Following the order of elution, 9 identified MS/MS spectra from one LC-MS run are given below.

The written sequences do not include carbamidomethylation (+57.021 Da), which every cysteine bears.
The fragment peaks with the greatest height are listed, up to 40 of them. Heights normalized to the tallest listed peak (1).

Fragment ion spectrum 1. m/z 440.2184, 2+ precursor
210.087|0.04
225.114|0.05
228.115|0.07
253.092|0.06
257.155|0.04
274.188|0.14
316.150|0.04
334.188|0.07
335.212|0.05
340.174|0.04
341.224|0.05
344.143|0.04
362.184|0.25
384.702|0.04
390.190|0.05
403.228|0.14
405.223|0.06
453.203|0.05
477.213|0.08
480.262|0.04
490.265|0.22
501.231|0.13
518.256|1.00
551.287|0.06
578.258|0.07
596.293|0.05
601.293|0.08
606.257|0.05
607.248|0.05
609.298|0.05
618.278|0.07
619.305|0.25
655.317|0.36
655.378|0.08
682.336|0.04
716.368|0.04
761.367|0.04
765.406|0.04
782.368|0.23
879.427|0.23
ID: (pyro)-QIHDEVR
Reliability: 99%
Assignments: 253.092 = internal-HD, 274.188 = y2, 334.188 = a3, 344.143 = internal-DEV, 362.184 = b3, 384.702 = y6²⁺, 403.228 = y3, 477.213 = b4, 501.231 = y4-NH3, 518.256 = y4, 578.258 = a5, 606.257 = b5, 655.317 = y5

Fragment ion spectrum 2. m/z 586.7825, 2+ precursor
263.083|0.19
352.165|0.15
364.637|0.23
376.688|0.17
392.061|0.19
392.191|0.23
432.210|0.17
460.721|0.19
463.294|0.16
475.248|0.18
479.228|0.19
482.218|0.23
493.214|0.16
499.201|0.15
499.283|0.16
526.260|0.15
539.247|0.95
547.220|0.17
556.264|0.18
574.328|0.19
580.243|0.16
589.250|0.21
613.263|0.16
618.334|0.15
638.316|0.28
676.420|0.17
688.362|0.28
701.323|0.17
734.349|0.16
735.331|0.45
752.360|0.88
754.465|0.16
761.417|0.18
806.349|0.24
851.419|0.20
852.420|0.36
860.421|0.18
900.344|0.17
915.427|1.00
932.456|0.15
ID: GTVYNVTM(ox)GSK
Reliability: 90%
Assignments: 376.688 = y7²⁺, 475.248 = y5-CH4SO, 539.247 = y5, 638.316 = y6, 688.362 = y7-CH4SO, 734.349 = y7-H2O, 735.331 = y7-NH3, 752.360 = y7, 851.419 = y8-CH4SO, 915.427 = y8

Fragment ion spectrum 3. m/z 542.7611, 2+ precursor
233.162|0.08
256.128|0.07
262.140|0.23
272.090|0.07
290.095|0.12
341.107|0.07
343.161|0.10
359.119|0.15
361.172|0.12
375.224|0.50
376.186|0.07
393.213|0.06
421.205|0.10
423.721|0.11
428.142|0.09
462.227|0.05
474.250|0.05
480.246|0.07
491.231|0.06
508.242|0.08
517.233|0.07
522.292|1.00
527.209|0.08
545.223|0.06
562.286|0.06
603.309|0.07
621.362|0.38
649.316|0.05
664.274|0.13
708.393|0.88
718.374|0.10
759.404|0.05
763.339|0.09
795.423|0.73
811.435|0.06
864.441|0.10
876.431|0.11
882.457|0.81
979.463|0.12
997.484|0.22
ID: SDSSSVFLDK
Reliability: 99%
Assignments: 262.140 = y2, 272.090 = b3-H2O, 290.095 = b3, 359.119 = b4-H2O, 361.172 = internal-SSSV, 375.224 = y3, 376.186 = internal-FLD, 421.205 = internal-SSVF, 522.292 = y4, 545.223 = b6-H2O, 621.362 = y5, 708.393 = y6, 795.423 = y7, 864.441 = y8-H2O, 882.457 = y8, 997.484 = y9

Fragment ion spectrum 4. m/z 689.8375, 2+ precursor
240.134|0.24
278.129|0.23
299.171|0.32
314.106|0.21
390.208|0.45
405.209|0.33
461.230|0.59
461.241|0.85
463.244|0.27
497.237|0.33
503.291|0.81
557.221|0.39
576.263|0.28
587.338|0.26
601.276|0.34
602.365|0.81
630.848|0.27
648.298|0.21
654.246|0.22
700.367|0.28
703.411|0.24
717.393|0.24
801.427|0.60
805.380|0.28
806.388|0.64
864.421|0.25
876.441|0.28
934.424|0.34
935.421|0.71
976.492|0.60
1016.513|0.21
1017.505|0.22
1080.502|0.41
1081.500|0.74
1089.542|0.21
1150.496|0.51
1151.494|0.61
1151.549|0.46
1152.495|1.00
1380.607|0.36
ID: NLASEM(ox)DVINTR
Reliability: 99%
Assignments: 299.171 = b3, 390.208 = y3, 497.237 = y8²⁺, 503.291 = y4, 576.263 = y10²⁺, 602.365 = y5, 700.367 = y6-NH3, 717.393 = y6, 864.421 = y7, 1080.502 = y9, 1151.549 = y10

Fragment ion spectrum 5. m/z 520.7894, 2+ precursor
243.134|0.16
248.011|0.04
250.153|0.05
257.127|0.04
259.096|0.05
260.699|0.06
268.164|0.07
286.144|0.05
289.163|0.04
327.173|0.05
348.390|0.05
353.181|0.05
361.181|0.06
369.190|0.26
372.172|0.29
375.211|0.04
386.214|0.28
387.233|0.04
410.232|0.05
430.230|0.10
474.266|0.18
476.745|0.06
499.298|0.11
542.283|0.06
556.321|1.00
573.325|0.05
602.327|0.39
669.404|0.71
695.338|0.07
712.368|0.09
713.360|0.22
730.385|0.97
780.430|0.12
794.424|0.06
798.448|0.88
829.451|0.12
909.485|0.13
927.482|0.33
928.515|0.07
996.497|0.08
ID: LEELGLPNR
Reliability: 99%
Assignments: 243.134 = b2, 250.153 = y4²⁺, 268.164 = internal-GLP, 289.163 = y2, 369.190 = y3-NH3, 372.172 = b3, 386.214 = y3, 499.298 = y4, 542.283 = b5, 556.321 = y5, 669.404 = y6, 780.430 = y7-H2O, 798.448 = y7, 909.485 = y8-H2O, 927.482 = y8

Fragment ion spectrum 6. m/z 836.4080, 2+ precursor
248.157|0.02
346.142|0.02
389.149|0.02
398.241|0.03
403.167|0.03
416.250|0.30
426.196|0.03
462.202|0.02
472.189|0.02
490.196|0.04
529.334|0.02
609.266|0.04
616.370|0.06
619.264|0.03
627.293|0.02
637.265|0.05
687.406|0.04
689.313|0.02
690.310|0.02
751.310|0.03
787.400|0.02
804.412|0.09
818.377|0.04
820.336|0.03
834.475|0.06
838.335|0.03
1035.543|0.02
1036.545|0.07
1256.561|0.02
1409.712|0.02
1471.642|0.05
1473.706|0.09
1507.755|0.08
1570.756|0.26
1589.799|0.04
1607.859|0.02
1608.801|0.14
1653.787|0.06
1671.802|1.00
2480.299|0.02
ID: TPM(ox)GSFGGSFASLPATK
Reliability: 99%
Assignments: 248.157 = y2, 346.142 = b3, 389.149 = internal-PM(ox)GS, 398.241 = y4-H2O, 403.167 = b4, 416.250 = y4, 426.196 = b5-CH4SO, 462.202 = a5, 472.189 = b5-H2O, 490.196 = b5, 529.334 = y5, 609.266 = a6, 616.370 = y6, 619.264 = b6-H2O, 637.265 = b6, 687.406 = y7, 751.310 = b8, 804.412 = parent-CH4SO²⁺, 820.336 = b9-H2O, 834.475 = y8, 838.335 = b9, 1035.543 = y11, 1256.561 = b13, 1409.712 = y15-CH4SO, 1473.706 = y15, 1570.756 = y16, 1671.802 = parent

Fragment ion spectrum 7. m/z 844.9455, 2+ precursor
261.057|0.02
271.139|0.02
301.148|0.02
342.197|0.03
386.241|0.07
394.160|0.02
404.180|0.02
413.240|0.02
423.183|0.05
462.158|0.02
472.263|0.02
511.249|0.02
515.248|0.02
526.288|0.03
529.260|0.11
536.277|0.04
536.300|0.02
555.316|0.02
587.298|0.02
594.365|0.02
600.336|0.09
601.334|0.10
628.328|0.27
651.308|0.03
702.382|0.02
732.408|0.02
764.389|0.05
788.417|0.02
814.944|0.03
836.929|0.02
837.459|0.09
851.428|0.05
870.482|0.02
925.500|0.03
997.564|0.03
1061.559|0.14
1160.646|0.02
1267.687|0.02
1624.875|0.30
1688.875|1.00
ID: KGDIDVPLSLDLM(ox)EK
Reliability: 99%
Assignments: 301.148 = b3, 423.183 = y3, 511.249 = b5-H2O, 526.288 = internal-PLSLD, 529.260 = b5, 536.277 = y4, 600.336 = a6, 628.328 = b6, 651.308 = y5, 764.389 = y6, 851.428 = y7, 925.500 = b9, 997.564 = y9-CH4SO, 1061.559 = y9, 1160.646 = y10, 1688.875 = parent

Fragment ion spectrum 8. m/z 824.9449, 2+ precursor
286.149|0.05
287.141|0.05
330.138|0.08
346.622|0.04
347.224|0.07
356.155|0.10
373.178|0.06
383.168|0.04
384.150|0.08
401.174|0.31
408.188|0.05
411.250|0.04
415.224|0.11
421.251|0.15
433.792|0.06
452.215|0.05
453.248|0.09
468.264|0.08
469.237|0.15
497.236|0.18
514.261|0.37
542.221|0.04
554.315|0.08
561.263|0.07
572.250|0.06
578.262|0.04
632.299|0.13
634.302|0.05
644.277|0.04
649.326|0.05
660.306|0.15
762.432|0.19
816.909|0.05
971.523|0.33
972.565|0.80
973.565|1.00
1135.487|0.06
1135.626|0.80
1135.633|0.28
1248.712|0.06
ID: ATNNIYPLQNVFVR
Reliability: 90%
Assignments: 383.168 = b4-H2O, 384.150 = b4-NH3, 401.174 = b4, 421.251 = y3, 453.248 = internal-PLQN, 497.236 = b5-NH3, 514.261 = b5, 660.306 = b6-NH3, 762.432 = y6, 972.565 = y8, 1135.626 = y9, 1248.712 = y10

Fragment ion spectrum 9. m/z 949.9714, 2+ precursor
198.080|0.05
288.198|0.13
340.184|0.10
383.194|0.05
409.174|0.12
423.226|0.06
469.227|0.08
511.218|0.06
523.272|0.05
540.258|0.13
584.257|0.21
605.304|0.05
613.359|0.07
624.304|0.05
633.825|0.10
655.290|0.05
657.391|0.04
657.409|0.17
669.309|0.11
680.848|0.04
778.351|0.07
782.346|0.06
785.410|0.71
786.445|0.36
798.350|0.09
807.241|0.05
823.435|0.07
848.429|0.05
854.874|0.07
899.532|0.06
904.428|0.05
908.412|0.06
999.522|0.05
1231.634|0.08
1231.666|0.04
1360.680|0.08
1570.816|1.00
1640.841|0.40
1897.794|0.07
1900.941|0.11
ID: EEAPLEEDSLEQQLLR
Reliability: 99%
Assignments: 288.198 = y2, 340.184 = internal-PLE, 409.174 = b4-H2O, 469.227 = internal-PLEE, 540.258 = b5, 584.257 = internal-PLEED, 657.409 = y5, 669.309 = b6, 785.410 = y13²⁺, 786.445 = y6, 798.350 = b7, 899.532 = y7, 1640.841 = y14

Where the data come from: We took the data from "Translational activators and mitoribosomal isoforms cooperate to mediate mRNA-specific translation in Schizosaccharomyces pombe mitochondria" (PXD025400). The specimen is from Schizosaccharomyces pombe 927. Sample conditions: material: mitochondria; extract: anti-cMyc immunoprecipitate. Enzyme: trypsin. Source instrument: timsTOF Pro.